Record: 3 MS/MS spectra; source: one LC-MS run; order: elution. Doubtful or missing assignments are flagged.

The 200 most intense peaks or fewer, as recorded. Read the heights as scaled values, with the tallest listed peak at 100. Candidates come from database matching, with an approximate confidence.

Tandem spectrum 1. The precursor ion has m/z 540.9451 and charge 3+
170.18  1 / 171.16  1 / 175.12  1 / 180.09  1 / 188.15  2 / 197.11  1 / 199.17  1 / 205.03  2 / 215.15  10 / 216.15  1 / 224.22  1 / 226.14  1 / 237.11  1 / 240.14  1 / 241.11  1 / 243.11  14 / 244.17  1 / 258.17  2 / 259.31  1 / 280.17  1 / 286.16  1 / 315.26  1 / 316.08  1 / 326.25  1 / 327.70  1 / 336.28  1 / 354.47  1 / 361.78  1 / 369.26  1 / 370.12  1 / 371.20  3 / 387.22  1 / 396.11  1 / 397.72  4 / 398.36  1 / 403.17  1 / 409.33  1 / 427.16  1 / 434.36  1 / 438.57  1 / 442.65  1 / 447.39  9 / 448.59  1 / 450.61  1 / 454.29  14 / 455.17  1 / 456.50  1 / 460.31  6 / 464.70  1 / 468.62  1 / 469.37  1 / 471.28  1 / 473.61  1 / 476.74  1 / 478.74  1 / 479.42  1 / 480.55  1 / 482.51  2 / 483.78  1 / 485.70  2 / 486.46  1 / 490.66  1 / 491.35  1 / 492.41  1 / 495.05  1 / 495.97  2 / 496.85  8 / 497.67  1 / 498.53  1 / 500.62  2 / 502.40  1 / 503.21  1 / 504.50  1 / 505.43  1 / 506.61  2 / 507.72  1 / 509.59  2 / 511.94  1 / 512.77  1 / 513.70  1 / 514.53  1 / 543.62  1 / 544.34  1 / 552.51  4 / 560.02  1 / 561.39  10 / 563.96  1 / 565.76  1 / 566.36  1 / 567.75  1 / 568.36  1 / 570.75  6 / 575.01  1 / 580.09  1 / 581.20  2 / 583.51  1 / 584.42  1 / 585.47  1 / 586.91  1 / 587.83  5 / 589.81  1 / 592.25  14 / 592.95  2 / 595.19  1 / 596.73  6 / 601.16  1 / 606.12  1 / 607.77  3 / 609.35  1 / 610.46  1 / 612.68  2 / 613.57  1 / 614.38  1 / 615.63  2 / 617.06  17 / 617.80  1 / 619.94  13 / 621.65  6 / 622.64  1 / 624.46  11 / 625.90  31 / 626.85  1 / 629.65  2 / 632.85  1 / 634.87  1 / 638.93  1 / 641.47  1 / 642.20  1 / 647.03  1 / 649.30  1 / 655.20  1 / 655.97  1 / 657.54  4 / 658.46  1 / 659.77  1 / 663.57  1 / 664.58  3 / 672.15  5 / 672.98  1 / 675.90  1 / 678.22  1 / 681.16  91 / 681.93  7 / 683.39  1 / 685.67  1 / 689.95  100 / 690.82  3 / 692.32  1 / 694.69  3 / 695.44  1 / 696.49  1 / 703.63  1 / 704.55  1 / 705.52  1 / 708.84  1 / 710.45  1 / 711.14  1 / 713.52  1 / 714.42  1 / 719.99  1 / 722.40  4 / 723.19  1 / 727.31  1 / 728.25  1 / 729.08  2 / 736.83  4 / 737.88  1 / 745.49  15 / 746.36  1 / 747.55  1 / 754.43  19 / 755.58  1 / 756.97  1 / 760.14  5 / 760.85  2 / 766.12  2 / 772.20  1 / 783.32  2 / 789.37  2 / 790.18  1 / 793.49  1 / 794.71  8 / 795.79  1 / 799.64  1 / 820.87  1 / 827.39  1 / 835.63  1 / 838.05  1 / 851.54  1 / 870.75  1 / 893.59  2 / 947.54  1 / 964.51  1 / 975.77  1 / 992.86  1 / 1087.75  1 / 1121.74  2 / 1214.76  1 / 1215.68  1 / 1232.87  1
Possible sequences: {"LEQEEVVHLQATD(-18.01)K": 0.50, "LEQEEVVHLQAT(-18.01)DK": 0.35}
Too few site-determining ions to place the modification firmly.
Fragment assignments under the best match: 657.54 [y6], 397.72 [y7++], 893.59 [y8], 447.39 [y8++], 496.85 [y9++], 561.39 [y10++], 625.90 [y11++], 689.95 [y12++], 460.31 [y12+++], 754.43 [y13++], 243.11 [b2], 371.20 [b3], 617.06 [y11-H2O++], 454.29 [y12-H2O+++], 745.49 [y13-H2O++], 729.08 [b13-H2O++], 215.15 [a2], 681.16 [y12-H2O++ or b12-NH3++], 658.46 [y6 isotope]

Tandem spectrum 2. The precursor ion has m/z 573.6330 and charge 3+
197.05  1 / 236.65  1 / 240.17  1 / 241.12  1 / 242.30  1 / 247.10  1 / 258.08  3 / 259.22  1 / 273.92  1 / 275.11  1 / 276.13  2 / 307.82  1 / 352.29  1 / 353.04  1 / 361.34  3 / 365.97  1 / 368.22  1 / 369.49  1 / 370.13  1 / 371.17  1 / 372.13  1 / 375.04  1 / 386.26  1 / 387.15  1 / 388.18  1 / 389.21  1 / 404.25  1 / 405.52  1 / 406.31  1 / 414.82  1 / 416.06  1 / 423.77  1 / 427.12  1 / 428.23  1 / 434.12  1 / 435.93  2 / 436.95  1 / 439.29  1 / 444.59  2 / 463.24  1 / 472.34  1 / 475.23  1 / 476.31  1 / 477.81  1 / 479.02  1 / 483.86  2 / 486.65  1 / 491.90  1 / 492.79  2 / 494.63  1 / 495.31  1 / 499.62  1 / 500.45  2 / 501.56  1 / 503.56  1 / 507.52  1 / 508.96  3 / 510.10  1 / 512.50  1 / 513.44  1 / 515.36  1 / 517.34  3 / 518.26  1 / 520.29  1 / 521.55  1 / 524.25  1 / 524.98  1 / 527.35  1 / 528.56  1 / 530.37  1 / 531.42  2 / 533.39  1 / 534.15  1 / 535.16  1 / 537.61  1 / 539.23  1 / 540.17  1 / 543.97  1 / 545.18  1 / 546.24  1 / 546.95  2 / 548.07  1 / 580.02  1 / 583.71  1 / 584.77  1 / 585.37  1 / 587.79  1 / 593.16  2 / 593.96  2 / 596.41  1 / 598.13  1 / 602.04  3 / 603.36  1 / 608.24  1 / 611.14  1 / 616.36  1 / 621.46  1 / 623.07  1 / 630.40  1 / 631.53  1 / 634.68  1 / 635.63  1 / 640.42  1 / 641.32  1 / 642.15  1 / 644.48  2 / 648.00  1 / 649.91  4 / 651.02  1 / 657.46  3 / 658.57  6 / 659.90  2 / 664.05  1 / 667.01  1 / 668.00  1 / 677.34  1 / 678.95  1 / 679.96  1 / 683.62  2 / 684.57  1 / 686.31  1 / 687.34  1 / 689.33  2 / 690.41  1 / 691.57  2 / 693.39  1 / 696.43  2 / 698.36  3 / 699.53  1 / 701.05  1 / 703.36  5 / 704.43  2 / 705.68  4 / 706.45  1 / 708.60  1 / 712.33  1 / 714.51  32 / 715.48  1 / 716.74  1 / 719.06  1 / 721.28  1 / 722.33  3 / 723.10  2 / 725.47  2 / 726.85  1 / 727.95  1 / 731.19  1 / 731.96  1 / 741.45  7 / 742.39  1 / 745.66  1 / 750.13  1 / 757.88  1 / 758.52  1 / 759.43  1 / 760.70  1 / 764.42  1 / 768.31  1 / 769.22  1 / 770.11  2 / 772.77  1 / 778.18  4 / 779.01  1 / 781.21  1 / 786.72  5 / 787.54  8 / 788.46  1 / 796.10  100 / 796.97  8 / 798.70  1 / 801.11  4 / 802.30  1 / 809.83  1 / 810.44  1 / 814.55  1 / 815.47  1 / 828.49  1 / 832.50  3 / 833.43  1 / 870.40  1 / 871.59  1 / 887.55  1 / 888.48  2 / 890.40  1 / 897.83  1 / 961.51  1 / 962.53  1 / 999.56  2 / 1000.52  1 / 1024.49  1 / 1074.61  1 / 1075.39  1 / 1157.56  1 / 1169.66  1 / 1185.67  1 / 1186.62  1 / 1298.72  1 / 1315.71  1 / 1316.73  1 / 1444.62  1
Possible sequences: {"KYNRPVEEWLQEK": 0.99}
Error: -0.9 ppm
Fragment assignments: 517.34 [y4], 703.36 [y5], 832.50 [y6], 657.46 [y10++], 714.51 [y11++], 796.10 [y12++], 508.96 [b8++], 602.04 [b9++], 658.57 [b10++], 722.33 [b11++], 258.08 [y2-H2O], 741.45 [b6-NH3], 518.26 [y4 isotope], 704.43 [y5 isotope], 742.39 [b6-NH3 isotope], 833.43 [y6 isotope]

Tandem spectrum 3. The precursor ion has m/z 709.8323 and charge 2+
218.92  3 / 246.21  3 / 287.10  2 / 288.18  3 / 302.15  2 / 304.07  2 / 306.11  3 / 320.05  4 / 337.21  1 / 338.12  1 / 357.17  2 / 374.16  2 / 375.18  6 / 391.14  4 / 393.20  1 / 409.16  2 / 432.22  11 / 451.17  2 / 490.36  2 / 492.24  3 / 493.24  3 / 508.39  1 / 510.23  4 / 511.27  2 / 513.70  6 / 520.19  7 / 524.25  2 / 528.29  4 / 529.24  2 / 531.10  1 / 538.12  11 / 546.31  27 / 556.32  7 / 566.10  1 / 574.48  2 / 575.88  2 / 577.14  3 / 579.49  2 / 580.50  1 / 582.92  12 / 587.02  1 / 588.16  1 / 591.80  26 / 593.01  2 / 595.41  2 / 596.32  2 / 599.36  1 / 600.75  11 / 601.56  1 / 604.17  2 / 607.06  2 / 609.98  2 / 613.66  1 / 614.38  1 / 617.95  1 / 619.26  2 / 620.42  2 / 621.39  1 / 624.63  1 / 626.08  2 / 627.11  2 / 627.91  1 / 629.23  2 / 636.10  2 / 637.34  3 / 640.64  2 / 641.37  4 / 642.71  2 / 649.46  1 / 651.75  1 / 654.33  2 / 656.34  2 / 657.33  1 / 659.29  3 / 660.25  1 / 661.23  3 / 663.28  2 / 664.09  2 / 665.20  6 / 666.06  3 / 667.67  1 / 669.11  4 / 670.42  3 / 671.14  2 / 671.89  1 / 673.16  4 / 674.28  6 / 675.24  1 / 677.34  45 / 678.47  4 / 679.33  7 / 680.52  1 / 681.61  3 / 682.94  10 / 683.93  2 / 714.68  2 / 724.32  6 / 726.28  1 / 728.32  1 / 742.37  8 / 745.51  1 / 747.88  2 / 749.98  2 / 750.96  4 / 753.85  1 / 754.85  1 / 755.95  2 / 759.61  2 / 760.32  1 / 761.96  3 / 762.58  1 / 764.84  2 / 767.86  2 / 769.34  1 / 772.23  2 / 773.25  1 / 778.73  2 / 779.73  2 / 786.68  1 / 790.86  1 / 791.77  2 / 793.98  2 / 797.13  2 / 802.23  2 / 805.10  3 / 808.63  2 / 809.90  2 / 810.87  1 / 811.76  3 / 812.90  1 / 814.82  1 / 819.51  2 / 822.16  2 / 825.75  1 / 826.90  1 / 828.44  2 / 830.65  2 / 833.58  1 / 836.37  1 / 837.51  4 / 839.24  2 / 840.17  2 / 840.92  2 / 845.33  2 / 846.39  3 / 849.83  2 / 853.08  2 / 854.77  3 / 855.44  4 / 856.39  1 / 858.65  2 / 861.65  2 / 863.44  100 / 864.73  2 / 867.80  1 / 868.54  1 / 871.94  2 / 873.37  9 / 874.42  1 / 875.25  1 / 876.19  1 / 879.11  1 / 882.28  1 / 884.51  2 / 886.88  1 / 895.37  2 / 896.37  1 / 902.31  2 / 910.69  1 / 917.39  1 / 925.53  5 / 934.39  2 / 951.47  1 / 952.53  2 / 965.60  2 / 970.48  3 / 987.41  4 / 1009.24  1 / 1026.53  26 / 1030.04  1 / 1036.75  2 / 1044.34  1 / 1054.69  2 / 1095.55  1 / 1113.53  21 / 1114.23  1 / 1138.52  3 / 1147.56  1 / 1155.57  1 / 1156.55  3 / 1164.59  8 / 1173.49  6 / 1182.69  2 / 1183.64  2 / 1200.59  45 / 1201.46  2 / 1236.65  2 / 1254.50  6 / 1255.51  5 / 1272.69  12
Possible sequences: {"AFSSYWMNWVK": 0.99}
Error: +0.8 ppm
Fragment assignments: 246.21 [y2], 432.22 [y3], 546.31 [y4], 677.34 [y5], 863.44 [y6], 1026.53 [y7], 1113.53 [y8], 1200.59 [y9], 600.75 [y9++], 674.28 [y10++], 306.11 [b3], 556.32 [b5], 742.37 [b6], 873.37 [b7], 987.41 [b8], 1173.49 [b9], 1272.69 [b10], 846.39 [y6-NH3], 591.80 [y9-H2O++], 288.18 [b3-H2O], 375.18 [b4-H2O], 538.12 [b5-H2O], 724.32 [b6-H2O], 855.44 [b7-H2O], 970.48 [b8-NH3], 1156.55 [b9-NH3], 1254.50 [b10-H2O], 678.47 [y5 isotope], 856.39 [b7-H2O isotope], 874.42 [b7 isotope], 1201.46 [y9 isotope]

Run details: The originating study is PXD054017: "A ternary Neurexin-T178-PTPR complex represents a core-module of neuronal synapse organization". Species listed for the study: Mus musculus and Rattus norvegicus. The sample: material: brain membrane fraction; genotype: HA-CBLN1 knock-in; treatment: affinity purification with anti-HA-CBLN1; method: Orbitrap Elite, CID top10. The proteins were cleaved with trypsin. Fragments were measured at unit resolution, so match them within 0.5 m/z.